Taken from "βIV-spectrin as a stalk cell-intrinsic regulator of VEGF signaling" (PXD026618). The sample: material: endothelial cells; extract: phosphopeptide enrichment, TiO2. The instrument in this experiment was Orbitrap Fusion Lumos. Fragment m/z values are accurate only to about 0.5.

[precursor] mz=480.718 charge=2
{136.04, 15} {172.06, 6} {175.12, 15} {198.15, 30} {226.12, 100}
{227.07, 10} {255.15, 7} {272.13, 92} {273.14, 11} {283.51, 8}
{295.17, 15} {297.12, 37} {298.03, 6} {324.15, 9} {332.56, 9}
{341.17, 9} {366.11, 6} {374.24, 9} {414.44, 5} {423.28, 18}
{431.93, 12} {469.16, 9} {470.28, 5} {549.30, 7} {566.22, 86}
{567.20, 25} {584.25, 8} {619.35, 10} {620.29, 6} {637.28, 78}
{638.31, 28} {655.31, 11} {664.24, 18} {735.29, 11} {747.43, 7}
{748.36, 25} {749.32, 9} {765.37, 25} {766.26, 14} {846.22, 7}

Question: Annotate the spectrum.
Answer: 175.12 y1, 198.15 a3, 226.12 b3, 255.15 y2-NH3, 272.13 y2, 297.12 b4, 332.56 y5(2+), 341.17 y3-H3PO4, 366.11 a5, 431.93 p-H3PO4(2+), 469.16 y4-H3PO4, 549.30 y4-H2O, 566.22 y5-H3PO4, 567.20 y4, 637.28 y6-H3PO4, 638.31 y6-H3PO4 M+1, 664.24 y5, 735.29 y6

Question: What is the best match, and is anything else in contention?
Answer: APGAPQS[Phospho]PR
P(correct): 95%

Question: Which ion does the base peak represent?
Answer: For m/z 226.12, the assignment is b3: the first 3 residues (APG), charge 1+.

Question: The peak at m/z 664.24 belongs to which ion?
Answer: m/z 664.24 = y5; the last 5 residues (PQSPR), charge 1+.

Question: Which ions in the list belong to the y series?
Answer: y1, y2, y4, y5 and y6.